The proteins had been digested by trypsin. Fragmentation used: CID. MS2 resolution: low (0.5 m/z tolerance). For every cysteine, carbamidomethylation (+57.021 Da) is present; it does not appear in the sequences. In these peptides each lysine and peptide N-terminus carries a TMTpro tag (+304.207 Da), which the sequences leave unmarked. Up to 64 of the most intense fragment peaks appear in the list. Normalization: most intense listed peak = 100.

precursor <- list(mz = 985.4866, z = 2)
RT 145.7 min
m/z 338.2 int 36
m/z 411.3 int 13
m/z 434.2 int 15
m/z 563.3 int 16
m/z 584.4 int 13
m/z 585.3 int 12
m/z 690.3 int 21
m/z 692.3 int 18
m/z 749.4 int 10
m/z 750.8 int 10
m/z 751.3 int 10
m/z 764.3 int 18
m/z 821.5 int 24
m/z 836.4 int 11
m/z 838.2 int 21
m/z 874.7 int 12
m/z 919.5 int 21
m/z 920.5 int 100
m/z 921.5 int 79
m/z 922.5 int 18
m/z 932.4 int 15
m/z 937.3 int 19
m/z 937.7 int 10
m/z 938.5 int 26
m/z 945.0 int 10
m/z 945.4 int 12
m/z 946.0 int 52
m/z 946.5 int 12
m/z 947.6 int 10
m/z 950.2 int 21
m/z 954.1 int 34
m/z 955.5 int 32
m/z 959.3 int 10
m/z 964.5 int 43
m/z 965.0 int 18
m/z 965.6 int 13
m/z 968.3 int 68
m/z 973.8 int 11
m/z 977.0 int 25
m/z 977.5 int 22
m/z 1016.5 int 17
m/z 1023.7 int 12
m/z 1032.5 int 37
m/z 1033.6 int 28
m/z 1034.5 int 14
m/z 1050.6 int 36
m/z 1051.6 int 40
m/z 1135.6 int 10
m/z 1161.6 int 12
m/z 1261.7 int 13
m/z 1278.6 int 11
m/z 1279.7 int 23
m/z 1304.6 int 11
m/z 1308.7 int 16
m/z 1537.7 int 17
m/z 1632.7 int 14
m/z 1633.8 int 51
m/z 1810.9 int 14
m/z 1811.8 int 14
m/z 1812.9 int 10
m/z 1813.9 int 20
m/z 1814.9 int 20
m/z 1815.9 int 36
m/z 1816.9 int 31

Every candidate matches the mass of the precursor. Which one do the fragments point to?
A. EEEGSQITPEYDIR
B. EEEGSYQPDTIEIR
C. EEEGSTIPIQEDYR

Candidate C. Matched fragment ions of the b and y series: 7 for A, 6 for B and 12 for C.

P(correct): 99%
Assigned peaks: 920.5 y7, 1032.5 b7-H2O, 338.2 y2, 1050.6 b7, 919.5 b6-H2O, 937.3 b6, 692.3 b3, 1016.5 y8-NH3, 563.3 b2, 434.2 b1, 1632.7 b12, 1261.7 y11-NH3, 836.4 b5, 1278.6 y11, 749.4 b4